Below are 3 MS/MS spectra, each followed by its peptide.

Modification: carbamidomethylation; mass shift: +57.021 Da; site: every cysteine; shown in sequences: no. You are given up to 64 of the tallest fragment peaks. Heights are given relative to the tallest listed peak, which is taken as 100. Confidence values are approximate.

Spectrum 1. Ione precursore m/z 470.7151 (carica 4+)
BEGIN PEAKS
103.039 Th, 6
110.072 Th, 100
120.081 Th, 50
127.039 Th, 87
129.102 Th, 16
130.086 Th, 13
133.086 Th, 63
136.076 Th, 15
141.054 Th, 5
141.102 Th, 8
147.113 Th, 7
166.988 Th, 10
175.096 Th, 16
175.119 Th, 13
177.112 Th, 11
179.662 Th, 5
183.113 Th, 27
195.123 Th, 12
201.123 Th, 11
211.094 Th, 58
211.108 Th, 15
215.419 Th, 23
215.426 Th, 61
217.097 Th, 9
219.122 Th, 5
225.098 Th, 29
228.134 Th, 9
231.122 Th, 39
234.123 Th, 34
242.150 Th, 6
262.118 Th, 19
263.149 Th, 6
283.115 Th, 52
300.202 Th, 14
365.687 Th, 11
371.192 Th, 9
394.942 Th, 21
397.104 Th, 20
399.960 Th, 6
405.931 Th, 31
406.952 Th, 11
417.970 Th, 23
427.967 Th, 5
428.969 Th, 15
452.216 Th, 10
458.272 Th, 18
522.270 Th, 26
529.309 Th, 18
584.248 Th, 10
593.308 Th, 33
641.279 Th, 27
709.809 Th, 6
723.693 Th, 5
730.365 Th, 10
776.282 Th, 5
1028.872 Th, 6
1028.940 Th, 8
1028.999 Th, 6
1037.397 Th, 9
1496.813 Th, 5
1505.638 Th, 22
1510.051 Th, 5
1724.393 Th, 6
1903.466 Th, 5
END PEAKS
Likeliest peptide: LNFSHGSYEDHATM[Oxidation]VR
Assignment confidence: very strong
Monoisotopic mass: 1878.8319 Da | Mass error: -0.3 ppm | Order not fixed by the main ion series: L1-N2, G6-D10, T13-V15
Peak annotations:
175.119	y1 +R
522.270	y4 +TM[Oxidation]V
593.308	y5 +A
730.365	y6 +H
365.687	y6++
641.279	y11++
709.809	y12++ +H
1505.638	y13 +S
228.134	b2 +LN
458.272	y4-CH4SO
529.309	y5-CH4SO
211.108	b2-NH3
110.072	H immonium
120.081	F immonium
136.076	Y immonium

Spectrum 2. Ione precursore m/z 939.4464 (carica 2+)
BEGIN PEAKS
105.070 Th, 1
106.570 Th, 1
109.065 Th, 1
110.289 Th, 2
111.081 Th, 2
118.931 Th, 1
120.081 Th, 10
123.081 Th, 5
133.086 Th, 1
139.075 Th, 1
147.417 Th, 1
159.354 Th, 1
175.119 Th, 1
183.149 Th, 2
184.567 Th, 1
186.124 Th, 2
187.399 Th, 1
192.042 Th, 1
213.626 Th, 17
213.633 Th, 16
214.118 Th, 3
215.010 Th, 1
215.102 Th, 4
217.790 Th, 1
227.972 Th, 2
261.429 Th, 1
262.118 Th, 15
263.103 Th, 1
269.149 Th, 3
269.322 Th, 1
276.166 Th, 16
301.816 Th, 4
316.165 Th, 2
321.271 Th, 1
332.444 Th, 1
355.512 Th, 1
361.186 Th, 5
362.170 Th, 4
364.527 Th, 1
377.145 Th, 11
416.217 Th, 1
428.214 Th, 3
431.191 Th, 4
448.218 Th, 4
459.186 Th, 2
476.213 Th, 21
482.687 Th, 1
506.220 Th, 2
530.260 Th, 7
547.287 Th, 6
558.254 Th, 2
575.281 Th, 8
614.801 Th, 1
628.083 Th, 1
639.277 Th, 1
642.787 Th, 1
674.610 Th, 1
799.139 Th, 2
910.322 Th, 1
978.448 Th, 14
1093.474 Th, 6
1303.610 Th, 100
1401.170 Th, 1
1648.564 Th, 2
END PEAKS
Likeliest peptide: VDFNVPLDNGSITDDTR
Assignment confidence: very strong
Monoisotopic mass: 1876.8803 Da | Mass error: -1.1 ppm | Order not fixed by the main ion series: V1-D2, P6-L7, N9-T13
Peak annotations:
175.119	y1 +R
276.166	y2 +T
506.220	y4 +DD
978.448	y9
1093.474	y10 +D
1303.610	y12 +PL
215.102	b2 +VD
362.170	b3 +F
476.213	b4 +N
575.281	b5 +V
459.186	b4-NH3
558.254	b5-NH3
448.218	a4
547.287	a5
186.124	NV-CO internal
214.118	NV internal
262.118	FN internal
263.103	DF internal
361.186	FNV internal
377.145	DFN internal
120.081	F immonium

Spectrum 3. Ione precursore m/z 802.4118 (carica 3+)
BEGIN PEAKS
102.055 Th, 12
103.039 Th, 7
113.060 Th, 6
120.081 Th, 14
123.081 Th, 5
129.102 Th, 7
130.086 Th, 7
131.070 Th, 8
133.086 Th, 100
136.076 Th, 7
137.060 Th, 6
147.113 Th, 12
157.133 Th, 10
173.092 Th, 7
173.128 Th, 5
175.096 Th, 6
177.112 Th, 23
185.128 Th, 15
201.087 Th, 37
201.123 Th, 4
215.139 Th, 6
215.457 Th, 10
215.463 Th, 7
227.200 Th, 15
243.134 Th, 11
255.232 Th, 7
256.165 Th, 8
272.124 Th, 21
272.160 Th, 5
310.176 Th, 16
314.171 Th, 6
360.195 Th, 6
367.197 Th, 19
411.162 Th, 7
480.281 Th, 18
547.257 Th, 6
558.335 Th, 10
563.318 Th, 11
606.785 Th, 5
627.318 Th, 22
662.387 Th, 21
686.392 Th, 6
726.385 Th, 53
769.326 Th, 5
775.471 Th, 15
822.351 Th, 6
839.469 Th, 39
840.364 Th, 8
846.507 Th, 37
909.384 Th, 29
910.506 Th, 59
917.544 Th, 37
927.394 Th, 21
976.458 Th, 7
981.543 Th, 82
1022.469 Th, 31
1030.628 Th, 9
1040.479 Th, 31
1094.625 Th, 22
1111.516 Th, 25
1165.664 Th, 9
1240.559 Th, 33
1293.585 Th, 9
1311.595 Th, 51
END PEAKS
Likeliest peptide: ESGHPGGFASIAEAIAALVM[Oxidation]LGYK
Assignment confidence: very strong
Monoisotopic mass: 2404.2097 Da | Mass error: +1.6 ppm | Order not fixed by the main ion series: E1-H4, P5-F8
Peak annotations:
147.113	y1 +K
310.176	y2 +Y
367.197	y3 +G
480.281	y4 +L
627.318	y5 +M[Oxidation]
726.385	y6 +V
839.469	y7 +L
910.506	y8 +A
981.543	y9 +A
1094.625	y10 +I
1165.664	y11 +A
411.162	b4
769.326	b8
840.364	b9 +A
927.394	b10 +S
1040.479	b11 +I
1111.516	b12 +A
1240.559	b13 +E
1311.595	b14 +A
129.102	y1-H2O
130.086	y1-NH3
563.318	y5-CH4SO
662.387	y6-CH4SO
775.471	y7-CH4SO
846.507	y8-CH4SO
917.544	y9-CH4SO
1030.628	y10-CH4SO
822.351	b9-H2O
909.384	b10-H2O
1022.469	b11-H2O
547.257	b12-H2O++
1293.585	b14-H2O
102.055	a1
157.133	IA-CO internal
173.092	AE-CO internal
173.128	SI-CO internal
185.128	IA internal
201.087	AE internal
201.123	SI internal
256.165	AIA internal
272.124	AEA internal
272.160	ASI internal
314.171	IAE internal
360.195	LVM[Oxidation] internal
120.081	F immonium
136.076	Y immonium

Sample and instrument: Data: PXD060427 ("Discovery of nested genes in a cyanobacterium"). Sampled organism(s): Synechocystis sp. PCC 6803. The study combined ribosome profiling and deep proteomics to identify nested genes in the cyanobacterium Synechocystis sp. PCC 6803. FLAG-tagged proteins, including nested-gene products and their host-gene products, with sfGFP-FLAG as control, were expressed from a rhamnose-inducible plasmid and subjected to anti-FLAG co-immunoprecipitation in triplicate. Peptides were generated by digestion with trypsin. The experiment used Q Exactive HF as its mass spectrometer. Multiply charged fragments may be listed at their singly charged m/z, since the data were charge-deconvoluted.